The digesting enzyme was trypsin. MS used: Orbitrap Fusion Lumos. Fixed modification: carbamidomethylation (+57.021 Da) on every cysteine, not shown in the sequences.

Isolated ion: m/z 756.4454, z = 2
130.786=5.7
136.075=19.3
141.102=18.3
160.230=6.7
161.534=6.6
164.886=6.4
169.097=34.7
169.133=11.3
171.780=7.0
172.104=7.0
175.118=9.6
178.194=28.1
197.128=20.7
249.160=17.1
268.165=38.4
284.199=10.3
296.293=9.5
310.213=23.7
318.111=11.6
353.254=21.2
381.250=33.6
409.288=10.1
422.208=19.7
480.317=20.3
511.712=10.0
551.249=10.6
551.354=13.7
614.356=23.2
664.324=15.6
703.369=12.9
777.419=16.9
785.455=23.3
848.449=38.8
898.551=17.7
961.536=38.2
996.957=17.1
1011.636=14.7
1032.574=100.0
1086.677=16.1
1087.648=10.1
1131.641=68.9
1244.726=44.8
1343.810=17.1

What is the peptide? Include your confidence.
APVLVALALIESGMK - 0.99

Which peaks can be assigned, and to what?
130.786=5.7 [?]
136.075=19.3 [?]
141.102=18.3 [a2]
160.230=6.7 [?]
161.534=6.6 [?]
164.886=6.4 [?]
169.097=34.7 [b2]
169.133=11.3 [int(PV-CO)]
171.780=7.0 [?]
172.104=7.0 [?]
175.118=9.6 [?]
178.194=28.1 [?]
197.128=20.7 [int(PV)]
249.160=17.1 [?]
268.165=38.4 [b3]
284.199=10.3 [int(LVA)]
296.293=9.5 [?]
310.213=23.7 [int(PVL)]
318.111=11.6 [?]
353.254=21.2 [a4]
381.250=33.6 [b4]
409.288=10.1 [?]
422.208=19.7 [y4]
480.317=20.3 [b5]
511.712=10.0 [?]
551.249=10.6 [y5]
551.354=13.7 [b6]
614.356=23.2 [y12-NH3(2+)]
664.324=15.6 [?]
703.369=12.9 [?]
777.419=16.9 [y7]
785.455=23.3 [?]
848.449=38.8 [y8]
898.551=17.7 [?]
961.536=38.2 [y9]
996.957=17.1 [?]
1011.636=14.7 [?]
1032.574=100.0 [y10]
1086.677=16.1 [?]
1087.648=10.1 [?]
1131.641=68.9 [y11]
1244.726=44.8 [y12]
1343.810=17.1 [?]

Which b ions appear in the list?
b2, b3, b4, b5 and b6.